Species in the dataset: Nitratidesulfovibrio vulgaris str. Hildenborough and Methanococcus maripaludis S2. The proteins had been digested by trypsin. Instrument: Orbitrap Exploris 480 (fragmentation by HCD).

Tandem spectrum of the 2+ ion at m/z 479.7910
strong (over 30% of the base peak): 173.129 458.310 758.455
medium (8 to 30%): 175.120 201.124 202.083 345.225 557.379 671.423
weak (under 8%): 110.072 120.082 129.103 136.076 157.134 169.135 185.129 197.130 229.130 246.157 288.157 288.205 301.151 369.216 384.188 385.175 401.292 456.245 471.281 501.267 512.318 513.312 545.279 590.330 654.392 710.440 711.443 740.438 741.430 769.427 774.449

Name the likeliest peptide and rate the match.
SLSNVLVAR, probability 99%

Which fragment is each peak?
175.12: y1 +R, 246.16: y2 +A, 345.23: y3 +V, 458.31: y4 +L, 557.38: y5 +V, 671.42: y6 +N, 758.46: y7 +S, 201.12: b2 +SL, 288.16: b3 +S, 501.27: b5 +NV, 229.13: y2-NH3, 654.39: y6-NH3, 740.44: y7-H2O, 741.43: y7-NH3, 384.19: b4-H2O, 385.18: b4-NH3, 173.13: a2, 471.28: parent-NH3²⁺, 202.08: internal SN, 301.15: internal SNV

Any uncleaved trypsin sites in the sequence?
None.